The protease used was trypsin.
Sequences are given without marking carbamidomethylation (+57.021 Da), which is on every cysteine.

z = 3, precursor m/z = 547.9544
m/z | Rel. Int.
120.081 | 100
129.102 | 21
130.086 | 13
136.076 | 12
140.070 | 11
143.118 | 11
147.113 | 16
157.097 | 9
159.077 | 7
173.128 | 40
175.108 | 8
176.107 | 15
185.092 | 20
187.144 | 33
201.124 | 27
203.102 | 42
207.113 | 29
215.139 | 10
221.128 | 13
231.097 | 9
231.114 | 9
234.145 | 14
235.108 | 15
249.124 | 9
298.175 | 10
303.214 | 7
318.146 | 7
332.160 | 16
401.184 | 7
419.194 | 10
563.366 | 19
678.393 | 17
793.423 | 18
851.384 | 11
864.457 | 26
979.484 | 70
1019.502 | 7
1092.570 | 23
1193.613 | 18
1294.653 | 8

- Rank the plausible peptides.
  * LSFTTIDAN(deam)DFLRK (99%)

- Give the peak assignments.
  120.081 is Imm-F, 129.102 is y1-H2O+, 130.086 is y1-NH3+, 147.113 is y1+, 173.128 is a2+, 175.108 is int TT-CO, 185.092 is int TT-H2O, 187.144 is int TI-CO, 201.124 is b2+, 203.102 is int TT, 207.113 is int SF-CO, 215.139 is int TI, 221.128 is int FT-CO, 231.114 is int FT-H2O, 235.108 is int SF, 249.124 is int FT, 303.214 is y2+, 563.366 is y4+, 678.393 is y5+, 793.423 is y6+, 864.457 is y7+, 979.484 is y8+, 1092.570 is y9+, 1193.613 is y10+, 1294.653 is y11+

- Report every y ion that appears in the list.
  y1, y2, y4, y5, y6, y7, y8, y9, y10 and y11.

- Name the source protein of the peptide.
  TonB-dependent receptor (EC547_05170, A0AB37UZX8, Helicobacter pylori), residues 142 to 155; the same sequence is also encoded elsewhere (other genes: 37).

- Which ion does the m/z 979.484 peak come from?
  m/z 979.484: y8+, the last 8 residues (DANDFLRK), charge 1+.